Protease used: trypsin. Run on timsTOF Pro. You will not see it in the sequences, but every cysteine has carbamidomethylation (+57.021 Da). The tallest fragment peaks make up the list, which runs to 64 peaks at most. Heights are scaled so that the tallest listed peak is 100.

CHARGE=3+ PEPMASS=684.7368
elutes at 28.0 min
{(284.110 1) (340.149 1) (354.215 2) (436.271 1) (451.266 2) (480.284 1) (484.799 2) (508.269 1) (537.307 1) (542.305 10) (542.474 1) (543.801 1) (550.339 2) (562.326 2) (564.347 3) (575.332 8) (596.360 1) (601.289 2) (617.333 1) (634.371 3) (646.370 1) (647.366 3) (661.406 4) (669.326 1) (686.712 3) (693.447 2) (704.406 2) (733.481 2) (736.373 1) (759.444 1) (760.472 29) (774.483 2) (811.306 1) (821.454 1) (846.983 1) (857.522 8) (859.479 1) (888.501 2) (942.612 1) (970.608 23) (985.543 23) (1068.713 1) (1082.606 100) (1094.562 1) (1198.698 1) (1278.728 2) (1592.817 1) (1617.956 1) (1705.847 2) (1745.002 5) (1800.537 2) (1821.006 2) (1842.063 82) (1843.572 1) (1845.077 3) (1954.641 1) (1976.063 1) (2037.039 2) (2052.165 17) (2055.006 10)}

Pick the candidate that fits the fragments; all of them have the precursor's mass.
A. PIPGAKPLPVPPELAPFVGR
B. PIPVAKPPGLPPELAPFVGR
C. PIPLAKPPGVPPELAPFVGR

Answer: A
Number of matched b and y ions: 14 for A, 10 for B and 10 for C.

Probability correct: 99%
Fragment ions:
1082.606  y10
1842.063  y18
970.608  b10
985.543  y9
575.332  y5
1745.002  y17
661.406  b7
564.347  b6
888.501  y8
451.266  internal-PGAKP
774.483  b8
354.215  internal-PGAK
1278.728  y12
646.370  y6
759.444  y7
436.271  b9++
942.612  a10